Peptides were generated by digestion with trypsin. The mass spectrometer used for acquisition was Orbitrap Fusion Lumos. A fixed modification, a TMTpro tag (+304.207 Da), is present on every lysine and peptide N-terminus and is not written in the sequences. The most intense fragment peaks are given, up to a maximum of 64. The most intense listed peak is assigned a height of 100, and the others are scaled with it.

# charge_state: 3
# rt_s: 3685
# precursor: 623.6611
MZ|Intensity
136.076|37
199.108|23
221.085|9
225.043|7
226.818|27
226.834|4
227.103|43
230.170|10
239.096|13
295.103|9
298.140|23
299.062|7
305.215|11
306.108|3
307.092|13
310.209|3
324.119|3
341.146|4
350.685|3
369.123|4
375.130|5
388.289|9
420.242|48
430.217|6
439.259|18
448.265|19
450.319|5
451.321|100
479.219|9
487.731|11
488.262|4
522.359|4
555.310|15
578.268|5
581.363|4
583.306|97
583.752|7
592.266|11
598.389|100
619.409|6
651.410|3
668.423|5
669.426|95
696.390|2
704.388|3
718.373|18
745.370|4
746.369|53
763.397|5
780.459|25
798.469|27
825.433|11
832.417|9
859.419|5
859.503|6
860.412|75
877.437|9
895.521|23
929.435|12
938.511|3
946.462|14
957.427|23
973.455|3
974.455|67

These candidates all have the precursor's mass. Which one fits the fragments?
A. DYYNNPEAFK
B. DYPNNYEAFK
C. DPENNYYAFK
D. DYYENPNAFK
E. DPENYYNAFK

A.

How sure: 99%
Peak assignments: 598.389: y2; 451.321: y1; 583.306: b2; 669.426: y3; 860.412: b4; 974.455: b5; 746.369: b3; 420.242: b1; 227.103: int(PE); 136.076: immonium Y; 798.469: y4; 780.459: y4-H2O; 199.108: int(PE-CO); 298.140: int(PEA); 895.521: y5; 957.427: b5-NH3; 448.265: y5++; 439.259: y5-H2O++; 718.373: a3; 555.310: a2; 946.462: a5; 305.215: cleaved tag; 832.417: a4; 581.363: y2-NH3; 341.146: int(NPE)